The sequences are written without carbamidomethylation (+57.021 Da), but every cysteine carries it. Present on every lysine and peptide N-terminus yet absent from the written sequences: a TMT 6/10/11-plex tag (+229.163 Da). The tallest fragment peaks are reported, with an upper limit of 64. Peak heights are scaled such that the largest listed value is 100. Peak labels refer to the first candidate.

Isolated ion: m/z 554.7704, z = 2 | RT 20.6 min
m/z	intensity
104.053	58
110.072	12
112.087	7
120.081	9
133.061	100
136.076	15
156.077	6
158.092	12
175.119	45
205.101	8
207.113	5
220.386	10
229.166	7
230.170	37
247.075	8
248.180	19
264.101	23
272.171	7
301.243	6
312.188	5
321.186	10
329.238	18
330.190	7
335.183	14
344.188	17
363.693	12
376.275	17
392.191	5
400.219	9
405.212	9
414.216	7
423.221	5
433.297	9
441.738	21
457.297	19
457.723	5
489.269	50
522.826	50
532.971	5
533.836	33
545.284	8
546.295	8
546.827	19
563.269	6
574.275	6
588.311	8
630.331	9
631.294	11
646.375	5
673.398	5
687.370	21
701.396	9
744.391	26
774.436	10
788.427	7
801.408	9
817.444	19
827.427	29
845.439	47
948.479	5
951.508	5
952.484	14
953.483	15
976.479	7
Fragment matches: y1 = 133.061; M immonium = 104.053; b2 = 489.269; b6 = 845.439; cleaved tag = 230.170; b6-H2O = 827.427; b5 = 744.391; y2 = 264.101; b4 = 687.370; a6 = 817.444; b1 = 329.238; y2-NH3 = 247.075; b7 = 976.479; a1 = 301.243; a7 = 948.479
Best candidate: VCPTGTMN, probability 0.99
Modifications: only the fixed ones; Molecular formula: C42[13C]4H78N11[15N]O15S2; Calculated mass: 1107.5256 Da; Matched intensity: 44%; Cleavages seen: 6 of 7; Stretches of unproven order: P3-T4

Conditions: organism=Oceanidesulfovibrio marinus. Protein cleavage by trypsin. Instrument = Q Exactive Plus; fragmentation = HCD.